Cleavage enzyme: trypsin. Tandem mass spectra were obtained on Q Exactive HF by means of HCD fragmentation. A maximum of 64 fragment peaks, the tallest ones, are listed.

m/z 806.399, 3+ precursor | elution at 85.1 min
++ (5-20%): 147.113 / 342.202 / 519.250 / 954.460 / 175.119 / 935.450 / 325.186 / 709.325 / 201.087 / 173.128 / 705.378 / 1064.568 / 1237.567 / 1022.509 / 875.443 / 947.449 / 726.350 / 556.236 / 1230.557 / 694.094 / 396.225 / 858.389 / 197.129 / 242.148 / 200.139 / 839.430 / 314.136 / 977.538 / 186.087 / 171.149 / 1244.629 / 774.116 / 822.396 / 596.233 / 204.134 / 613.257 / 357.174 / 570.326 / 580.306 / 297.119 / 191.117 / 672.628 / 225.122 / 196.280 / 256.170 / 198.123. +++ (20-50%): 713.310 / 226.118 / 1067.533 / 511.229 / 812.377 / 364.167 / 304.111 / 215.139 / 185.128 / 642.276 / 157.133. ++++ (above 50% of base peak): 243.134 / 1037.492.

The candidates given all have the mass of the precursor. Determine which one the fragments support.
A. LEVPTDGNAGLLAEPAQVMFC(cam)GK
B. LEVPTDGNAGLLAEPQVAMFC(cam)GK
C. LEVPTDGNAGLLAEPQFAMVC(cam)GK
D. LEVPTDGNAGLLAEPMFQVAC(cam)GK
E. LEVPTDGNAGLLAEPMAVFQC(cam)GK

B

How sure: confident, 99%
Identified fragments: 147.113: y_1+ | 157.133: int LA-CO | 185.128: int LA | 186.087: int NA | 197.129: int VP | 198.123: int PQ-CO | 201.087: int AE | 204.134: y_2+ | 215.139: a_2+ | 225.122: b_2-H2O+ | 226.118: int PQ | 242.148: int AGL | 243.134: b_2+ | 314.136: int PTD | 325.186: int PQV | 342.202: b_3+ | 364.167: y_3+ | 396.225: int PQVA | 511.229: y_4+ | 519.250: y_9++ | 556.236: int PTDGNA | 642.276: y_5+ | 713.310: y_6+ | 812.377: y_7+ | 954.460: b_10+ | 1037.492: y_9+ | 1067.533: b_11+ | 1237.567: y_11+